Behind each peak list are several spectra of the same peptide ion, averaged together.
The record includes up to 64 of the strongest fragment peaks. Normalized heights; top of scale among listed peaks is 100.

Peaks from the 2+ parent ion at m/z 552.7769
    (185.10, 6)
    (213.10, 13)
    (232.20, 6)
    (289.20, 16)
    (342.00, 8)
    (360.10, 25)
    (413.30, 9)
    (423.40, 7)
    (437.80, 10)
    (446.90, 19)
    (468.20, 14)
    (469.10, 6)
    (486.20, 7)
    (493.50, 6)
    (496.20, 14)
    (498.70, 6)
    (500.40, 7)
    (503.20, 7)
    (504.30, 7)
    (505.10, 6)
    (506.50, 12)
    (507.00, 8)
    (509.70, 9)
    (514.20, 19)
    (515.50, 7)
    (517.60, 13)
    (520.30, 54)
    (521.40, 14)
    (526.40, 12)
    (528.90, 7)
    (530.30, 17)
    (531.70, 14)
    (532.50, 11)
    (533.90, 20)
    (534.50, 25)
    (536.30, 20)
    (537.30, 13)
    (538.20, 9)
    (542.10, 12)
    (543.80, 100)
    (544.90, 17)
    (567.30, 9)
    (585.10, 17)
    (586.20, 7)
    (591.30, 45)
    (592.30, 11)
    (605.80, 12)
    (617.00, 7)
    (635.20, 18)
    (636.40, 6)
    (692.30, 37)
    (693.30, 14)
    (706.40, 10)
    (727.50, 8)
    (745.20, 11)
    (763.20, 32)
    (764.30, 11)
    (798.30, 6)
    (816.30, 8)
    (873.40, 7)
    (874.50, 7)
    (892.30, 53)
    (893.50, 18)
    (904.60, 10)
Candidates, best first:
1. VLEATAC[Carbamidomethyl]AGGR | 99%
Calculated monoisotopic mass: 1103.5393 Da; Backbone bonds with an ion: 8 of 10
Interpreted peaks: 232.20 y2 | 289.20 y3 | 360.10 y4 | 520.30 y5 | 591.30 y6 | 692.30 y7 | 763.20 y8 | 892.30 y9 | 446.90 y9^2 | 213.10 b2 | 413.30 b4 | 514.20 b5 | 585.10 b6 | 745.20 b7 | 816.30 b8 | 873.40 b9 | 496.20 b5-H2O | 567.30 b6-H2O | 798.30 b8-H2O | 185.10 a2 | 486.20 a5 | 543.80 p-H2O^2 | 521.40 y5 isotope | 586.20 b6 isotope | 592.30 y6 isotope | 693.30 y7 isotope | 764.30 y8 isotope

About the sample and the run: This sample is of Rattus norvegicus origin. For these spectra the fragmentation method was CID. The fragment scans are low resolution (about ±0.5 m/z).